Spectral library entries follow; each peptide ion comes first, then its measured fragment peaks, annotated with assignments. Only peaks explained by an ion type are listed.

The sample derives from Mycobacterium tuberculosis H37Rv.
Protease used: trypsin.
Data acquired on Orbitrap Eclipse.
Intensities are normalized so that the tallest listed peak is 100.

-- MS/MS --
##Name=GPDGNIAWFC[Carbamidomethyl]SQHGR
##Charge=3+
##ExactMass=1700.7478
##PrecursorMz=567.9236
(110.071, 16) (imm. H)
(120.081, 37) (imm. F)
(127.086, 40) (a2)
(155.081, 16) (b2)
(159.092, 70) (imm. W)
(175.119, 54) (y1)
(232.143, 31) (y2)
(270.110, 18) (b3)
(369.203, 27) (y3)
(424.144, 17) (b5-NH3)
(446.198, 23) (y7++)
(539.237, 21) (y8++)
(584.292, 53) (y5)
(744.325, 90) (y6)
(891.390, 100) (y7)
(1077.468, 59) (y8)
(1148.514, 39) (y9)
Certainty: 99%

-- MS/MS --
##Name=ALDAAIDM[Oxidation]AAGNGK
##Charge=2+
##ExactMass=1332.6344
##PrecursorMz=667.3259
(129.102, 11) (y1-H2O)
(157.133, 100) (a2)
(185.129, 36) (b2)
(204.134, 17) (y2)
(258.109, 40) (internal DAA)
(300.156, 86) (b3)
(318.181, 9) (y3)
(334.106, 8) (internal DM[Oxidation]A)
(343.197, 10) (a4)
(371.194, 34) (b4)
(375.200, 26) (y4)
(414.236, 11) (a5)
(442.231, 34) (b5)
(446.238, 24) (y5)
(517.276, 15) (y6)
(600.314, 11) (y7-CH4SO)
(664.312, 14) (y7)
(715.339, 32) (y8-CH4SO)
(779.337, 46) (y8)
(828.420, 33) (y9-CH4SO)
(892.421, 37) (y9)
(899.460, 22) (y10-CH4SO)
(963.455, 27) (y10)
(1034.488, 12) (y11)
(1085.525, 16) (y12-CH4SO)
(1149.527, 24) (y12)
Certainty: 99%

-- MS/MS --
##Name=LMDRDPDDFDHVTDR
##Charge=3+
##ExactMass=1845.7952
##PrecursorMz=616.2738
(110.071, 67) (imm. H)
(120.081, 39) (imm. F)
(175.119, 100) (y1)
(314.165, 78) (y5++)
(371.679, 23) (y6++)
(391.196, 67) (y3)
(445.214, 25) (y7++)
(490.264, 91) (y4)
(502.726, 23) (y8++)
(608.768, 47) (y10++)
(610.274, 34) (prec-H2O+++)
(627.324, 79) (y5)
(631.290, 70) (b5)
(679.274, 30) (b11++)
(742.344, 25) (y6)
(836.858, 20) (b14++)
(843.367, 48) (b7)
(867.371, 23) (y14++)
(958.397, 88) (b8)
(987.420, 70) (y8-NH3)
(1220.498, 71) (b10)
Certainty: 99%

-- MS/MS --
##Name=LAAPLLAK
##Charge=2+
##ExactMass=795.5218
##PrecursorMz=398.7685
(129.102, 15) (y1-H2O)
(130.086, 10) (y1-NH3)
(141.102, 9) (internal AP-CO)
(147.113, 18) (y1)
(157.134, 100) (a2)
(169.097, 14) (internal AP)
(183.149, 34) (internal PL-CO)
(185.129, 81) (b2)
(200.140, 6) (y2-H2O)
(211.144, 61) (internal PL)
(218.150, 34) (y2)
(228.172, 5) (a3)
(240.135, 16) (internal AAP)
(271.189, 31) (y5++)
(282.182, 35) (internal APL)
(324.229, 55) (internal PLL)
(331.235, 55) (y3)
(353.219, 28) (b4)
(395.266, 49) (internal APLL)
(438.309, 15) (a5)
(444.319, 16) (y4)
(466.303, 26) (b5)
(541.372, 86) (y5)
(612.408, 60) (y6)
(683.444, 52) (y7)
Certainty: 99%

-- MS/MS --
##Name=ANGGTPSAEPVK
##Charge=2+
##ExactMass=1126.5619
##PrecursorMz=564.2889
(129.102, 7) (y1-H2O)
(130.085, 5) (y1-NH3)
(141.065, 6) (internal GT-H2O)
(147.112, 16) (y1)
(158.092, 9) (a2)
(159.076, 7) (internal GT)
(169.060, 13) (b2-NH3)
(169.132, 6) (internal PV-CO)
(172.071, 6) (internal NG)
(186.087, 12) (b2)
(197.127, 8) (internal PV)
(243.110, 5) (b3)
(246.181, 7) (y2)
(282.120, 7) (b4-H2O)
(283.104, 6) (b4-NH3)
(343.234, 47) (y3)
(364.203, 13) (y7++)
(383.165, 7) (b5-H2O)
(385.172, 13) (internal PSAE)
(472.272, 6) (y4)
(630.340, 11) (y6)
(727.399, 100) (y7)
(828.445, 7) (y8)
(942.486, 28) (y10)
Certainty: 99%